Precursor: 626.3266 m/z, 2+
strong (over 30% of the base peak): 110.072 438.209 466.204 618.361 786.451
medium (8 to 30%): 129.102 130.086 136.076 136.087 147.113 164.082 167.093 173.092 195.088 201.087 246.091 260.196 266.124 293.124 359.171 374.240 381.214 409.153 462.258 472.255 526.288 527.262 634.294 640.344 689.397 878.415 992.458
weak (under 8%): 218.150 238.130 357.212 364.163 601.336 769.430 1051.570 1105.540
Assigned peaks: 147.113: y1 +K, 260.196: y2 +L, 374.240: y3 +N, 618.361: y5 +PF, 689.397: y6 +A, 786.451: y7 +P, 462.258: y8++ +H, 1051.570: y10 +AG, 526.288: y10++, 201.087: b2 +AE, 466.204: b5 +AGH, 634.294: b7 +PA, 878.415: b9 +PF, 992.458: b10 +N, 1105.540: b11 +L, 129.102: y1-H2O, 130.086: y1-NH3, 357.212: y3-NH3, 601.336: y5-NH3, 769.430: y7-NH3, 173.092: a2, 438.209: a5, 167.093: internal-GH-CO, 195.088: internal-GH, 266.124: internal-AGH, 359.171: internal-PFN, 472.255: internal-PFNL, 527.262: internal-PAPFN, 640.344: internal-PAPFNL, 110.072: immonium H
Best candidate: AEAGHPAPFNLK
Est. probability: 0.99
Elemental formula: C57H86N16O16
Explained intensity: 86%
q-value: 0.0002
Observed mass: 1250.639 Da

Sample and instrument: The sample comes from Segatella baroniae B14. Conditions of this sample: strain: B14; material: cells; medium: M2-B. Peptides were produced with trypsin as the protease. Fragmentation: HCD; instrument: Q Exactive HF.